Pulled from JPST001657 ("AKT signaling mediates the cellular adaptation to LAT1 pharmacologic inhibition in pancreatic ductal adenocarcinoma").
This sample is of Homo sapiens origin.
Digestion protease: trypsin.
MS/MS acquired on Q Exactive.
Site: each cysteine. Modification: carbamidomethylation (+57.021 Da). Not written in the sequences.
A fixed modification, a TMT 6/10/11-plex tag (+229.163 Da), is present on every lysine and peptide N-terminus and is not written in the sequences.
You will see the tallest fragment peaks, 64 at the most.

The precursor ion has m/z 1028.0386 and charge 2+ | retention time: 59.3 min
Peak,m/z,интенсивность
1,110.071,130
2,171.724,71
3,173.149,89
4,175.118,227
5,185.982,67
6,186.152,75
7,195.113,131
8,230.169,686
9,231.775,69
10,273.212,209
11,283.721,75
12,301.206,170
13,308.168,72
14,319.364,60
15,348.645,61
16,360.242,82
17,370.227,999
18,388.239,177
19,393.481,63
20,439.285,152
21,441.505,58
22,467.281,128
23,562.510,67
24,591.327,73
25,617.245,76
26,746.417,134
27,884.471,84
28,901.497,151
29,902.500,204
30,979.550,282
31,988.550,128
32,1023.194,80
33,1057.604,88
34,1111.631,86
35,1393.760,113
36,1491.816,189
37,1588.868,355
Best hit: AS[+79.9663]PPPQGPLPGPPGALHR
How sure: 90%
Competing matches: -
Mods: phosphorylation on S2
Formula: C87[13C]4H145N25[15N]O26P
Monoisotopic mass: 2054.0666 Da
Precursor mass error: -1.9 ppm
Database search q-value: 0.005
Protein match: OTU domain-containing protein 5 (OTUD5, Q96G74)
Species: Homo sapiens
Precursor neutral mass: 2054.063 Da
Residues the ladder does not order: S2-P4, P5-G7, P8-L9, P10-H17
Annotation:
| m/z | ion |
|---|---|
| 370.227 | b2-H3PO4 |
| 230.169 | whole tag |
| 175.118 | y1 |
| 273.212 | a1 |
| 301.206 | b1 |
| 901.497 | y9 |
| 110.071 | imm(H) |
| 467.281 | b3-H3PO4 |
| 1393.760 | y14 |
| 1111.631 | y11 |
| 884.471 | y9-NH3 |